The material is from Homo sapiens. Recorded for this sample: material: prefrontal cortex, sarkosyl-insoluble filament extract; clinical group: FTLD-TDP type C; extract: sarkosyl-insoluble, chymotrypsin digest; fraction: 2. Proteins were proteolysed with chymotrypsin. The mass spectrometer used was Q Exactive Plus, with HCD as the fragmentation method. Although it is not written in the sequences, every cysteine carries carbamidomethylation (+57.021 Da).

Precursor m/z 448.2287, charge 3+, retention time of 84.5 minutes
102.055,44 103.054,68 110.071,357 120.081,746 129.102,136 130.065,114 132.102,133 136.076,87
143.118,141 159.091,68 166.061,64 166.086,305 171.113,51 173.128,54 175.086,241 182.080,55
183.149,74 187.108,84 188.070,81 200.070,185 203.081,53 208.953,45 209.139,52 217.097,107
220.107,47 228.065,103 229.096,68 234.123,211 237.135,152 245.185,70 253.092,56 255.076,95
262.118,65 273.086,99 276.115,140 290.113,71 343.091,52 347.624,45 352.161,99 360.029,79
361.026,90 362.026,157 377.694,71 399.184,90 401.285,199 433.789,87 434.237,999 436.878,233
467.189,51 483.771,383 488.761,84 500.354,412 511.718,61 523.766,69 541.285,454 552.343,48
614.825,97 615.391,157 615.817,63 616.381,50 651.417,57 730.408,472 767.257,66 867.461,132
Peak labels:
- 110.071: imm. H
- 120.081: imm. F
- 132.102: y1
- 209.139: VH-CO internal
- 234.123: a2
- 237.135: VH internal
- 245.185: y2
- 253.092: HD internal
- 262.118: b2
- 352.161: DVH internal
- 401.285: y3
- 434.237: y7²⁺
- 467.189: DVHD internal
- 483.771: y8²⁺
- 500.354: y4
- 541.285: y9²⁺
- 730.408: y6
- 867.461: y7
Hits:
1. NFDVHDDVRLL	0.99
Mods: none; Precursor error: -2.6 ppm; Share of listed intensity explained: 54%; Protein match: Protein FAM50A (FAM50A, Q14320); Taxon: Homo sapiens; Stretches of unproven order: N1-F2